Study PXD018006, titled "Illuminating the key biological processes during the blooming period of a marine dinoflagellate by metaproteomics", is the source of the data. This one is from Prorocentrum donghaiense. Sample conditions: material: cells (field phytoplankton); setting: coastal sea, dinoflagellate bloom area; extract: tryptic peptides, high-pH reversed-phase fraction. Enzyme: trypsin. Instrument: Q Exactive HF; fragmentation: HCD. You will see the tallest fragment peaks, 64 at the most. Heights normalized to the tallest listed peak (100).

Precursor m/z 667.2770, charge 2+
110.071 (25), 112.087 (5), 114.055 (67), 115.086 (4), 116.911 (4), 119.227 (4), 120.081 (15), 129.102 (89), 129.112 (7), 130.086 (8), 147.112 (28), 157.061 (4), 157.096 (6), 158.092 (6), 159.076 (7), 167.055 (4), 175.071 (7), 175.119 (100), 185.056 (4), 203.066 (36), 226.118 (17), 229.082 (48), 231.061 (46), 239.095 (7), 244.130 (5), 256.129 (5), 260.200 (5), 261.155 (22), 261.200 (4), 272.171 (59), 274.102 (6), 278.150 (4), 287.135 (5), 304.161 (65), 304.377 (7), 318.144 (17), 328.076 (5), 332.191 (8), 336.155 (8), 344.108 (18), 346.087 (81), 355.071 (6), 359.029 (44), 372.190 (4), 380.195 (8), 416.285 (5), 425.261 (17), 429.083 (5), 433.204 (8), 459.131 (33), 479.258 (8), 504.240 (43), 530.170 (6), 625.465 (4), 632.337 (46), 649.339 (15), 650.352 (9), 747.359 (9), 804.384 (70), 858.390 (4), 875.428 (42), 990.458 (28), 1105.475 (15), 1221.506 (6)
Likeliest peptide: [Acetyl]-ADDDAGDKAEER (near certain, 99%)
Theoretical neutral mass: 1332.5430 Da | Mass error: -2.6 ppm | Intensity explained: 59% | Bonds covered: 11 of 11 | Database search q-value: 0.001 | Precursor neutral mass: 1332.539 Da
Peaks accounted for:
ion	m/z
immonium R-NH3	112.087
b1	114.055
immonium R	129.112
y1-NH3	158.092
y1	175.119
DD-CO internal	203.066
b2	229.082
DD internal	231.061
DK internal	244.130
y2-NH3	287.135
y2	304.161
b3	344.108
DDD internal	346.087
AGDK internal	372.190
y3	433.204
b4	459.131
y4	504.240
b5	530.170
y5	632.337
y6	747.359
y7	804.384
y8-NH3	858.390
y8	875.428
y10	1105.475